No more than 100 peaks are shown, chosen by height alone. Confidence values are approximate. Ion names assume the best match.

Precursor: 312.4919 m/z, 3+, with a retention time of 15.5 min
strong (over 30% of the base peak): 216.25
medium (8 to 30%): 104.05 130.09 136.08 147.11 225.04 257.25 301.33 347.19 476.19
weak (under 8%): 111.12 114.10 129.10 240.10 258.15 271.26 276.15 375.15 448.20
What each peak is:
- 147.11: y1
- 276.15: y2
- 347.19: y3
- 375.15: b3
- 476.19: b4
- 129.10: y1-H2O
- 130.09: y1-NH3
- 258.15: y2-H2O
- 448.20: a4
Possible sequences:
* DRCTLAEK: 0.99
Elemental formula: C37H66N12O14S | Bonds covered: 5 of 7 | Protein: Cofilin-1 (Cfl1, P18760) | Position in protein: 145-152 | Species: Mus musculus | Residues the ladder does not order: D1-C3

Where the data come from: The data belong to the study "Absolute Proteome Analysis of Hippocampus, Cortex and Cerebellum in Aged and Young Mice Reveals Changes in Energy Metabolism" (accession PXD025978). Sample: Mus musculus. Recorded for this sample: strain: C57BL/10J; extract: SDS lysate, MED FASP LysC and trypsin digest. The peptides result from digestion with trypsin. How were the spectra acquired? On Q Exactive HF, using HCD.